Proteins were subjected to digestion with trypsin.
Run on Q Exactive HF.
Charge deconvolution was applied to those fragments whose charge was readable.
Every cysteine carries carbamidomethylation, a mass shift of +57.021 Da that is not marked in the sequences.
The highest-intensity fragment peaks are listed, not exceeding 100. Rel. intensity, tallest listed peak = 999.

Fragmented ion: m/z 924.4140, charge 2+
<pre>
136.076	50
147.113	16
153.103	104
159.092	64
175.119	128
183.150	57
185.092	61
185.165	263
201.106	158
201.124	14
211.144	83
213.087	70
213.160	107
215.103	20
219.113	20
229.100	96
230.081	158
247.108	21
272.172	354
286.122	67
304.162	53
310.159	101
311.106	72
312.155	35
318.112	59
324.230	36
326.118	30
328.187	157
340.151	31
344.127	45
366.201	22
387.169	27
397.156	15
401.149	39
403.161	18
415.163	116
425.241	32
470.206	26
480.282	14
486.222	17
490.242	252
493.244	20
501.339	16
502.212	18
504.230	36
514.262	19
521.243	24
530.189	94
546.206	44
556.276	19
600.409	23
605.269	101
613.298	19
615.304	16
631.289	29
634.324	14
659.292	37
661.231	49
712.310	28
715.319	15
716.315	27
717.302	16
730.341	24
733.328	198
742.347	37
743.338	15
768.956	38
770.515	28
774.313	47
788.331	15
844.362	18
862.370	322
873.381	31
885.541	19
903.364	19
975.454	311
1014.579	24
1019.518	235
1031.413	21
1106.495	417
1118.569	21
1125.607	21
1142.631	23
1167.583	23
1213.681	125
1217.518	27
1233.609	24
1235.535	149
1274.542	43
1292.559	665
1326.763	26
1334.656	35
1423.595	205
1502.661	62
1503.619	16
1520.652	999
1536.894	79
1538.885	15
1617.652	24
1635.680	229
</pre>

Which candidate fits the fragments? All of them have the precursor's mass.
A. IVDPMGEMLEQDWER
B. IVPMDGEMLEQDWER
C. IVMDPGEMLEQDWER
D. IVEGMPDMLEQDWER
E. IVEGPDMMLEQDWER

Which one? A, IVDPMGEMLEQDWER.

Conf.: probable, 90%
Matched peaks: 159.092: immonium W; 175.119: y1; 185.092: internal DP-CO; 185.165: a2; 201.106: internal PM-CO; 213.087: internal DP; 213.160: b2; 215.103: internal VD; 229.100: internal PM; 286.122: internal PMG; 304.162: y2; 312.155: internal VDP; 318.112: internal MGE; 328.187: b3; 344.127: internal DPM; 401.149: internal DPMG; 415.163: internal PMGE; 425.241: b4; 486.222: internal LEQD; 490.242: y3; 546.206: internal PMGEM; 556.276: b5; 605.269: y4; 613.298: b6; 659.292: internal PMGEML; 712.310: y11++; 715.319: y5-H2O; 733.328: y5; 742.347: b7; 844.362: y6-H2O; 862.370: y6; 873.381: b8; 975.454: y7; 1106.495: y8; 1217.518: y9-H2O; 1235.535: y9; 1274.542: y10-H2O; 1292.559: y10; 1423.595: y11; 1503.619: y12-NH3; 1520.652: y12; 1635.680: y13